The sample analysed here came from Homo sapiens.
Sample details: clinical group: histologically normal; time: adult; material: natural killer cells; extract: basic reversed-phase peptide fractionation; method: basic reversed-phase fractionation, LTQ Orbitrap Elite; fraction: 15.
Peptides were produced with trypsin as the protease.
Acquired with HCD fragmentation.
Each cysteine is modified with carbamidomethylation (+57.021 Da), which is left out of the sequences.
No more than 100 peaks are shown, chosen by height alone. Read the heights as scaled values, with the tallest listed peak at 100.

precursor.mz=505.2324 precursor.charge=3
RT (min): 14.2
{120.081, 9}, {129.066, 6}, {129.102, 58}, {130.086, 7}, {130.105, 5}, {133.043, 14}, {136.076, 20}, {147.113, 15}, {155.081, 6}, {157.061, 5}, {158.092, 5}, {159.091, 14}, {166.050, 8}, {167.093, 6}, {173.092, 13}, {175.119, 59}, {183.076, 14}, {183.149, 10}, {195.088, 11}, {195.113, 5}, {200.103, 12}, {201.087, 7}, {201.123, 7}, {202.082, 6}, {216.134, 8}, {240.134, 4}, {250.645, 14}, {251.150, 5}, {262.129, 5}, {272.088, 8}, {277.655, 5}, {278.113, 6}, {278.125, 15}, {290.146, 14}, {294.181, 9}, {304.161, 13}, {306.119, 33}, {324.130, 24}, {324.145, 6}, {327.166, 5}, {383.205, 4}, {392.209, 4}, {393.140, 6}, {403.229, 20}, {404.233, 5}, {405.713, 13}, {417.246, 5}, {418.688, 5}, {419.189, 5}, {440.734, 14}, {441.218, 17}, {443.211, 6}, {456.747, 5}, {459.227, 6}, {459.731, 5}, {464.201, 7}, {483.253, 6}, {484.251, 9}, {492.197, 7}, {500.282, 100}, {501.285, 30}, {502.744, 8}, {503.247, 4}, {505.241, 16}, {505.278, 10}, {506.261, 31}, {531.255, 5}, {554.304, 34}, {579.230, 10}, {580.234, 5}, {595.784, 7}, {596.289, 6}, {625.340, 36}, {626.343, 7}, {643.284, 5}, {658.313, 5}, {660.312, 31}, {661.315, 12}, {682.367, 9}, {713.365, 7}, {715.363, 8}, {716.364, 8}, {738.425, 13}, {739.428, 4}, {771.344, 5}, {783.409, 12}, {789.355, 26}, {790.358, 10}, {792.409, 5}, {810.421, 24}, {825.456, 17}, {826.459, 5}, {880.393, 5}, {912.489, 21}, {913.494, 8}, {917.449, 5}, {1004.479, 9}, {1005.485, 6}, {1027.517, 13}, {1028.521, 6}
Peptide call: EGHWSKECPIDR [near certain, 99%]
Chemical formula: C64H96N20O21S
Monoisotopic mass: 1512.6780 Da
Backbone bonds with an ion: 10 of 11
Neutral mass: 1512.675 Da
Fragment assignments: [(175.119, "y1"), (290.146, "y2"), (403.229, "y3"), (500.282, "y4"), (250.645, "y4^2"), (660.312, "y5"), (789.355, "y6"), (917.449, "y7"), (459.227, "y7^2"), (1004.479, "y8"), (502.744, "y8^2"), (595.784, "y9^2"), (443.211, "y10^3"), (324.130, "b3"), (158.092, "y1-NH3"), (483.253, "y4-NH3"), (643.284, "y5-NH3"), (771.344, "y6-H2O"), (306.119, "b3-H2O"), (492.197, "b4-H2O"), (579.230, "b5-H2O"), (418.688, "b7-H2O^2"), (531.255, "int. WSKE"), (133.043, "imm(C(cam))"), (159.091, "imm(W)"), (404.233, "y3 13C"), (419.189, "b7-H2O^2 13C"), (459.731, "y7^2 13C"), (501.285, "y4 13C"), (503.247, "y8^2 13C"), (580.234, "b5-H2O 13C"), (596.289, "y9^2 13C"), (661.315, "y5 13C"), (790.358, "y6 13C"), (1005.485, "y8 13C")]